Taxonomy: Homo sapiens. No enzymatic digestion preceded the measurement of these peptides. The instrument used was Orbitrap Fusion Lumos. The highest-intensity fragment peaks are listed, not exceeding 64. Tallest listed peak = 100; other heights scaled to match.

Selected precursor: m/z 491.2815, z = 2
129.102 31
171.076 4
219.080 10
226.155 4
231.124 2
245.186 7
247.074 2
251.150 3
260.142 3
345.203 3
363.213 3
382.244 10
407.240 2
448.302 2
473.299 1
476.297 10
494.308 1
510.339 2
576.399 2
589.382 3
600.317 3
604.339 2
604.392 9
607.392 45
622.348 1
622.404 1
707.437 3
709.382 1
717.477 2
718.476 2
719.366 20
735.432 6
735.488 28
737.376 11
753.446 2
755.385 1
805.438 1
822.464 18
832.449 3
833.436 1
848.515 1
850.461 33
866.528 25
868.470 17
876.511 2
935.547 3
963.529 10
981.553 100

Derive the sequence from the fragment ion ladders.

For the precursor at m/z 491.2815 in charge state 2+, the neutral mass is 980.548 Da.

Beginning at water plus a proton (19.018), read the y ions from the C-terminus:
y2 245.186: +226.168 = maybe L/I + L/I
y3 382.244: +137.058 = H
y4 510.339: +128.095 = K
y5 607.392: +97.053 = P
y6 735.488: +128.096 = K
y7 866.528: +131.040 = M
From the end of the y ladder to the whole peptide (MH+): 115.03 = D

In the b series, reading runs from the N-terminus and begins at a proton (1.007):
b2 247.074: +246.067 = perhaps D + M (order unknown)
b(n) 600.317: +353.243 = a gap of unknown composition
b(n) 737.376: +137.059 = H
b(n) 850.461: +113.085 = L/I
The whole peptide (MH+ - H2O) lies 113.08 above the last b ion, matching L/I

The peptide DMKPKHLL is the match, with a theoretical mass of 980.548 Da. Telling L from I takes more than these masses.

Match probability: 99%
Peak assignments:
y2	245.186
y3	382.244
y4	510.339
y5	607.392
y6	735.488
y7	866.528
b2	247.074
b5	600.317
b6	737.376
b7	850.461
b6-H2O	719.366
b7-H2O	832.449
b7-NH3	833.436
a2	219.080
a6	709.382
a7	822.464
prec	981.553
internal-KP	226.155
internal-HL	251.150
internal-MK	260.142
internal-PKH	363.213
internal-PKHL	476.297